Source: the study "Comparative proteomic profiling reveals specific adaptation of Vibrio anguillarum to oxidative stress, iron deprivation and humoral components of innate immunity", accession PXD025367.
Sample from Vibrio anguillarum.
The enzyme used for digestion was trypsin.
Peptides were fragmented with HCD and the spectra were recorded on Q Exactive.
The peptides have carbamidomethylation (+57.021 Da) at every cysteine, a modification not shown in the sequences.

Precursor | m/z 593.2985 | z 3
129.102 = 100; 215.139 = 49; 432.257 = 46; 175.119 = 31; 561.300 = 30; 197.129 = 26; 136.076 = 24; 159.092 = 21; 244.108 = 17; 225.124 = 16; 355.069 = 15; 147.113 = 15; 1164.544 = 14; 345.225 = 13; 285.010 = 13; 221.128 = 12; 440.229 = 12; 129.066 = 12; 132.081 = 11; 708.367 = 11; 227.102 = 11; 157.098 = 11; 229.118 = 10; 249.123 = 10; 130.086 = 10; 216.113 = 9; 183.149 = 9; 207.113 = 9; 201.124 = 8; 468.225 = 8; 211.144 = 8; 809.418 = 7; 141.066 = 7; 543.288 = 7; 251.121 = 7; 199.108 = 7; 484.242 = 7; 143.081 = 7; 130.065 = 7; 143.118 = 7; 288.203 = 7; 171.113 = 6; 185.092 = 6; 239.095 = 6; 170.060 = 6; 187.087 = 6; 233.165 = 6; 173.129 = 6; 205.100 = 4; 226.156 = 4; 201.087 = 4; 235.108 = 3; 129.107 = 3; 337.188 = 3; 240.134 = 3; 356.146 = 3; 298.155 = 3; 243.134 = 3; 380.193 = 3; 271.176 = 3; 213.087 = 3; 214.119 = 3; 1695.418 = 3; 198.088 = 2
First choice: ELGWKPEETFESGIR [secure, 99%]
Theoretical neutral mass: 1776.8683 Da
Mass error: +3.0 ppm
Matched intensity: 37%
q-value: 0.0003
Observed mass: 1776.874 Da
Order not shown by the fragments: E1-L2, G3-K5, P6-E8
Explained peaks:
129.102 = 100 (?); 215.139 = 49 (a(2)); 432.257 = 46 (y(4)); 175.119 = 31 (y(1)); 561.300 = 30 (y(5)); 197.129 = 26 (?); 136.076 = 24 (?); 159.092 = 21 (Imm-W); 244.108 = 17 (?); 225.124 = 16 (b(2)-H2O); 355.069 = 15 (?); 147.113 = 15 (?); 1164.544 = 14 (y(10)); 345.225 = 13 (y(3)); 285.010 = 13 (?); 221.128 = 12 (?); 440.229 = 12 (?); 129.066 = 12 (?); 132.081 = 11 (?); 708.367 = 11 (y(6)); 227.102 = 11 (?); 157.098 = 11 (?); 229.118 = 10 (?); 249.123 = 10 (?); 130.086 = 10 (?); 216.113 = 9 (?); 183.149 = 9 (?); 207.113 = 9 (?); 201.124 = 8 (?); 468.225 = 8 (b(4)-H2O); 211.144 = 8 (?); 809.418 = 7 (y(7)); 141.066 = 7 (?); 543.288 = 7 (y(5)-H2O); 251.121 = 7 (?); 199.108 = 7 (?); 484.242 = 7 (int. KPEE); 143.081 = 7 (?); 130.065 = 7 (?); 143.118 = 7 (?); 288.203 = 7 (y(2)); 171.113 = 6 (?); 185.092 = 6 (?); 239.095 = 6 (?); 170.060 = 6 (?); 187.087 = 6 (?); 233.165 = 6 (?); 173.129 = 6 (?); 205.100 = 4 (?); 226.156 = 4 (?); 201.087 = 4 (?); 235.108 = 3 (?); 129.107 = 3 (?); 337.188 = 3 (?); 240.134 = 3 (?); 356.146 = 3 (int. PEE); 298.155 = 3 (?); 243.134 = 3 (b(2)); 380.193 = 3 (?); 271.176 = 3 (y(2)-NH3); 213.087 = 3 (?); 214.119 = 3 (?); 1695.418 = 3 (?); 198.088 = 2 (?)